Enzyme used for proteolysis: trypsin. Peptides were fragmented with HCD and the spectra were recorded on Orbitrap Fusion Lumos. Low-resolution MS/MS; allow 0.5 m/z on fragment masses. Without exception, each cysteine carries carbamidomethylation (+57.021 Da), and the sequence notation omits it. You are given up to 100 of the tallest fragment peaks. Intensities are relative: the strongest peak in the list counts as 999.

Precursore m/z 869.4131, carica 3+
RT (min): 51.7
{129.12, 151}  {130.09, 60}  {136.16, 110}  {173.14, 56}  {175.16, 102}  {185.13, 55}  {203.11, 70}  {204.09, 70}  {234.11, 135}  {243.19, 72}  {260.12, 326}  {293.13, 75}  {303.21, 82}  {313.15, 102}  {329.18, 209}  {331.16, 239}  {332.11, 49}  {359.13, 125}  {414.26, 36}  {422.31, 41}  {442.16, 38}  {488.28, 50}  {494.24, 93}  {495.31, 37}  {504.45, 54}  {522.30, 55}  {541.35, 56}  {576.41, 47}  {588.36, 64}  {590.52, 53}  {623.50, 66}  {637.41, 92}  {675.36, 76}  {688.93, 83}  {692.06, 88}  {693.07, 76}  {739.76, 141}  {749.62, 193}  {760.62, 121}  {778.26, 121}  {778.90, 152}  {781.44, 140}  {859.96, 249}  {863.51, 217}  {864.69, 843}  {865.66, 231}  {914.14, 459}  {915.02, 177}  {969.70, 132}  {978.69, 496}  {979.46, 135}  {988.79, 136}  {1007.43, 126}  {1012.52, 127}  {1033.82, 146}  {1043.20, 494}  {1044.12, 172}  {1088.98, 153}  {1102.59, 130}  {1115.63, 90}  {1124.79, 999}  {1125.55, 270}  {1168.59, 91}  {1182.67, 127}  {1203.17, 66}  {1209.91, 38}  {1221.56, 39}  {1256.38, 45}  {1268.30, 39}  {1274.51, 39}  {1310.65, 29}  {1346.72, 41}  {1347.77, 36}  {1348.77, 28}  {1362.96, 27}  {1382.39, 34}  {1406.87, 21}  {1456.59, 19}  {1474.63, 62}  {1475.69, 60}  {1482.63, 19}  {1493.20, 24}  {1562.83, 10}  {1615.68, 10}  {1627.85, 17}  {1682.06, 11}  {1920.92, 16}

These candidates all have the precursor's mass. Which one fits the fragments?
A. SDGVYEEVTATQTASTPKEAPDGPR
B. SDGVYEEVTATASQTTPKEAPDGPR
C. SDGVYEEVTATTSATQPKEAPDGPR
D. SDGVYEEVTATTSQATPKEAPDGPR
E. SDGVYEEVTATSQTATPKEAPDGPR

Candidate B, SDGVYEEVTATASQTTPKEAPDGPR. b and y ion matches: 15 for A, 18 for B, 15 for C, 15 for D and 15 for E.

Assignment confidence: 99%
Peaks accounted for:
1124.79: y21 2+
864.69: y17 2+
978.69: y19 2+
1043.20: y20 2+
914.14: y18 2+
260.12: b3
331.16: a4
863.51: precursor-H2O 3+
329.18: y3
1033.82: b20 2+
969.70: y19-H2O 2+
359.13: b4
778.26: y15 2+
136.16: immonium Y
175.16: y1
494.24: a5
1168.59: y11
1115.63: y21-H2O 2+
203.11: b2
541.35: y5
185.13: b2-H2O
522.30: b5
1310.65: b13